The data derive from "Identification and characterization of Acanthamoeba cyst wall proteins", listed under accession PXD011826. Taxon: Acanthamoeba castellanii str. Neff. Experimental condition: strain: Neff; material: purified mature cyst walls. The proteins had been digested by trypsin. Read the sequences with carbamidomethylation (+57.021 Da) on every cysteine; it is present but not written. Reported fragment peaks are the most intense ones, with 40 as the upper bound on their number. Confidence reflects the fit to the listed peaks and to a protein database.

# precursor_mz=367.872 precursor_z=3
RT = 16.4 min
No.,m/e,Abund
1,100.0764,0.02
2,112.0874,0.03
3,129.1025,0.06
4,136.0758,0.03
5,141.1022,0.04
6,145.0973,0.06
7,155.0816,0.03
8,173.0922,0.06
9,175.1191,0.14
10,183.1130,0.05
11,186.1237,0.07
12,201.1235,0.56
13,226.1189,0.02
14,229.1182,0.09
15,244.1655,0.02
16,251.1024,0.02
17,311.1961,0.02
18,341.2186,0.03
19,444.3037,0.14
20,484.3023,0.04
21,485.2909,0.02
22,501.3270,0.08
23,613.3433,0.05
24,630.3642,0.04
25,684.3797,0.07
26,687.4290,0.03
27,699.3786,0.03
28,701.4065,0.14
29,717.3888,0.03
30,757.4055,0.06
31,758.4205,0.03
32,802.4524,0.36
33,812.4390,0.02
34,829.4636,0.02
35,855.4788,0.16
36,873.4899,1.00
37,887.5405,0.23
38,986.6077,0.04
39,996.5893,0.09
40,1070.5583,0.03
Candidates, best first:
1. DLATAEAVRR: 0.99
Elemental formula: C45H80N16O16 | Intensity explained: 72% | Bonds covered: 6 of 9 | Precursor neutral mass: 1100.594 Da | Stretches of unproven order: D1-L2, A7-R9
Fragment ions: 175.1191 -> y1, 501.3270 -> y4, 630.3642 -> y5, 701.4065 -> y6, 802.4524 -> y7, 873.4899 -> y8, 229.1182 -> b2, 484.3023 -> y4-NH3, 613.3433 -> y5-NH3, 684.3797 -> y6-NH3, 855.4788 -> y8-H2O, 201.1235 -> a2, 145.0973 -> internal AT-CO, 155.0816 -> internal AT-H2O, 173.0922 -> internal AT, 112.0874 -> R-NH3 immonium
Likely interfering peptide: NVSIKDIRR [z=3] - 444.3037 -> y3, 687.4290 -> y5, 887.5405 -> y7, 986.6077 -> y8